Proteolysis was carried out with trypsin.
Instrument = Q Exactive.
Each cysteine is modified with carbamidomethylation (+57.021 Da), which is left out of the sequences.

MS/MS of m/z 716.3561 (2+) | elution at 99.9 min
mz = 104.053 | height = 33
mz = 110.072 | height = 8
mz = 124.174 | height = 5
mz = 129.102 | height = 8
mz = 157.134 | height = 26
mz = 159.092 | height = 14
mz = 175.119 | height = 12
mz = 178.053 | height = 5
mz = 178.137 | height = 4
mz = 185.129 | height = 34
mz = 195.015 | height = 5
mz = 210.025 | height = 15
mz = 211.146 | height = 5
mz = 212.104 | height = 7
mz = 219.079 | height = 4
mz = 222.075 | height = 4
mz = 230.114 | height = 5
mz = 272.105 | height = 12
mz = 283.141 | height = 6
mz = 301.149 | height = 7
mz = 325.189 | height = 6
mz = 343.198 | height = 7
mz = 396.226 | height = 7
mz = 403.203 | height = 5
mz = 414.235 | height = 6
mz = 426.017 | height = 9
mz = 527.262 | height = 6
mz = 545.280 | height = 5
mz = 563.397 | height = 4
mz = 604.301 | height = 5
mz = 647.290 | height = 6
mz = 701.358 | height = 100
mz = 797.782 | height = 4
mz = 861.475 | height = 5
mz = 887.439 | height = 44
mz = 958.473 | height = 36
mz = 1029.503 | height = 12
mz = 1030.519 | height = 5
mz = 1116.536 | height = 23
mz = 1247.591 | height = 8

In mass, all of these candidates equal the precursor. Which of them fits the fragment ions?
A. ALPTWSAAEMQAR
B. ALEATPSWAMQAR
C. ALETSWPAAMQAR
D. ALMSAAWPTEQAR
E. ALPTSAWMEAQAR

D

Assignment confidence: 99%
Labelled peaks: 701.358: y6, 887.439: y7, 958.473: y8, 185.129: b2, 104.053: Imm-M, 157.134: a2, 1116.536: y10, 159.092: Imm-W, 175.119: y1, 1029.503: y9, 1247.591: y11, 212.104: SAA-H2O internal, 527.262: b6-H2O, 545.280: b6, 403.203: b4, 604.301: y5, 230.114: SAA internal, 219.079: MS internal